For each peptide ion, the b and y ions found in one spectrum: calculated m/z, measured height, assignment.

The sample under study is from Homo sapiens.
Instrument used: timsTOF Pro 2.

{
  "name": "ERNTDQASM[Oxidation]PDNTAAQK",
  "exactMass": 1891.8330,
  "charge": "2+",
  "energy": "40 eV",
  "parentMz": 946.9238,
  "peaks": [[616.269,53,"b5"],[632.336,65,"y6"],[815.364,41,"b7"],[902.396,20,"b8"],[1049.432,100,"b9"]]
}

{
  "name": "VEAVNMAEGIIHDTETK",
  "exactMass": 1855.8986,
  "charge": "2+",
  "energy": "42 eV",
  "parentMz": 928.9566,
  "peaks": [[229.118,37,"b2"],[248.160,19,"y2"],[300.155,69,"b3"],[377.203,31,"y3"],[399.224,27,"b4"],[478.251,100,"y4"],[513.267,19,"b5"],[593.278,9,"y5"],[644.307,20,"b6"],[715.344,21,"b7"],[730.337,33,"y6"],[843.421,47,"y7"],[901.408,25,"b9"],[956.505,39,"y8"],[1013.526,44,"y9"],[1014.492,39,"b10"],[1127.577,40,"b11"],[1142.569,23,"y10"],[1213.606,65,"y11"],[1344.646,31,"y12"],[1379.662,8,"b13"],[1458.689,16,"y13"],[1557.758,33,"y14"],[1609.753,8,"b15"]]
}

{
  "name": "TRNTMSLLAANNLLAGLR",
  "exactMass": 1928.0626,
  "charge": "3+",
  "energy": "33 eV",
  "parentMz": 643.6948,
  "peaks": [[345.224,46,"y3"],[346.163,32,"b6 2+"],[416.262,12,"y4"],[459.247,31,"b8 2+"],[473.247,11,"b4"],[494.766,100,"b9 2+"],[529.346,85,"y5"],[530.284,63,"b10 2+"],[604.287,91,"b5"],[642.430,72,"y6"],[644.327,58,"b12 2+"],[691.319,76,"b6"],[700.869,65,"b13 2+"],[756.473,15,"y7"],[804.403,98,"b7"],[870.516,47,"y8"],[917.487,13,"b8"],[941.553,63,"y9"],[988.524,11,"b9"],[1012.590,23,"y10"],[1059.562,60,"b10"],[1173.604,51,"b11"]]
}

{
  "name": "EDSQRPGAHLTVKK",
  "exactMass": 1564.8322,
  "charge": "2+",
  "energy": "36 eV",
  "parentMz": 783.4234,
  "peaks": [[275.208,59,"y2"],[374.276,13,"y3"],[475.324,100,"y4"],[588.408,83,"y5"],[616.269,36,"b5"],[713.321,62,"b6"],[725.467,33,"y6"],[841.380,11,"b8"],[950.578,39,"y9"],[978.439,10,"b9"],[1091.523,50,"b10"],[1234.738,46,"y11"],[1291.639,39,"b12"]]
}

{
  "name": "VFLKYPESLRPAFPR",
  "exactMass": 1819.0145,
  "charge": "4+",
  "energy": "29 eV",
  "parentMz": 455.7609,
  "peaks": [[419.240,5,"y3"],[428.761,28,"y7 2+"],[472.277,36,"y8 2+"],[490.277,36,"y4"],[536.799,20,"y9 2+"],[585.325,100,"y10 2+"],[587.330,36,"y5"],[651.386,24,"b5"],[666.857,31,"y11 2+"],[730.904,17,"y12 2+"],[743.431,18,"y6"],[787.446,16,"y13 2+"],[856.515,10,"y7"]]
}

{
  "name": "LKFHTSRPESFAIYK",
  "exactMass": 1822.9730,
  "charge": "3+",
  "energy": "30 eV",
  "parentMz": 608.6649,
  "peaks": [[310.176,100,"y2"],[389.255,39,"b3"],[477.750,41,"y8 2+"],[494.297,22,"y4"],[526.314,10,"b4"],[599.317,37,"y10 2+"],[627.361,48,"b5"],[649.841,83,"y11 2+"],[701.367,65,"b12 2+"],[718.370,22,"y12 2+"],[757.909,43,"b13 2+"],[791.904,29,"y13 2+"],[855.952,9,"y14 2+"],[954.493,41,"y8"]]
}